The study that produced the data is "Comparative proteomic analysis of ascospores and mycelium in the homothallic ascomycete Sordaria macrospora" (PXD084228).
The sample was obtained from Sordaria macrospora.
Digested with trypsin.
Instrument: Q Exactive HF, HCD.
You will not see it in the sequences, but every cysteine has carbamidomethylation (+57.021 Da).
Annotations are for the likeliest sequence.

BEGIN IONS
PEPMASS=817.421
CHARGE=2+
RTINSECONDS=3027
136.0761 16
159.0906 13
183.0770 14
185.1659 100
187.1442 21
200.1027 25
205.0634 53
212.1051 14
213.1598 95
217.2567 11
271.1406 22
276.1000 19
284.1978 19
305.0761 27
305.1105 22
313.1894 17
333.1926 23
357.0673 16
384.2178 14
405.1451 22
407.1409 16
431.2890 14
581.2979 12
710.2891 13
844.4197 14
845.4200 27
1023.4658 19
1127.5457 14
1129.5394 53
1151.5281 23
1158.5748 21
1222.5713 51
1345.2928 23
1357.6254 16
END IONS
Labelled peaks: immonium W = 159.0906, a2 = 185.1659, int. AQ = 200.1027, b2 = 213.1598, int. AQA = 271.1406, b3 = 284.1978, int. LAQ = 313.1894, y2 = 333.1926, y5 = 710.2891, y8 = 1023.4658, y10 = 1151.5281, y11-CH4SO = 1158.5748, y11 = 1222.5713
Leading candidate: VLAQAGASIIM(ox)DDWK
Est. probability: 99%
Mods: oxidation on M11
Formula: C72H116N18O23S
Calculated monoisotopic mass: 1632.8181 Da
Bonds covered: 7 of 14
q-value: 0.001
Source protein: Uncharacterized protein (SMACR_02584, A0A8S8ZY91)
Residues: 218-232
Species: Sordaria macrospora
Residues the ladder does not order: V1-L2, G6-A7, S8-I10, M11-D13, W14-K15